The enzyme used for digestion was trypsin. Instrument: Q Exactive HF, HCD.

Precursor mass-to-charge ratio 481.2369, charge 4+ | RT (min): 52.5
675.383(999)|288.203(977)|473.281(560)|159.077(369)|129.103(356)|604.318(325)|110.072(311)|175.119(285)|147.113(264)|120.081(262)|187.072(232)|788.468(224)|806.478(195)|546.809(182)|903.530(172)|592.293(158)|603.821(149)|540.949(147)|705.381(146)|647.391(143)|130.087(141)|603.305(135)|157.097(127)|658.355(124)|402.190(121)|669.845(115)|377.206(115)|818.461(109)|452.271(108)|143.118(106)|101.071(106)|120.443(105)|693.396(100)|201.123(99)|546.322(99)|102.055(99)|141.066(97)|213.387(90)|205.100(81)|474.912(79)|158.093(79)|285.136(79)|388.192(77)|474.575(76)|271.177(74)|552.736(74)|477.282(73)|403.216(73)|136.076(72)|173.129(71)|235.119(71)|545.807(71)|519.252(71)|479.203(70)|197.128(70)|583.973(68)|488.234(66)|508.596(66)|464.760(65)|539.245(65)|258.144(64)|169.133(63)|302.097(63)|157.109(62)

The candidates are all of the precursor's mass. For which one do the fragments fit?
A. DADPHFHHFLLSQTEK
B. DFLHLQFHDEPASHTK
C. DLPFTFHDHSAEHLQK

A, peptide DADPHFHHFLLSQTEK. Matched b and y ions stand at 11 for A, 1 for B and 1 for C.

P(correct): 99%
Fragment matches:
imm(Q): 101.071
imm(E): 102.055
imm(H): 110.072
imm(F): 120.081
y1-H2O: 129.103
y1-NH3: 130.087
y1: 147.113
a2: 159.077
b2: 187.072
y2-H2O: 258.144
b3: 302.097
y3: 377.206
b8++: 479.203
y4-NH3: 488.234
y12+++: 508.596
y13+++: 540.949
b9++: 552.736
y5: 592.293
y6: 705.381
y7: 818.461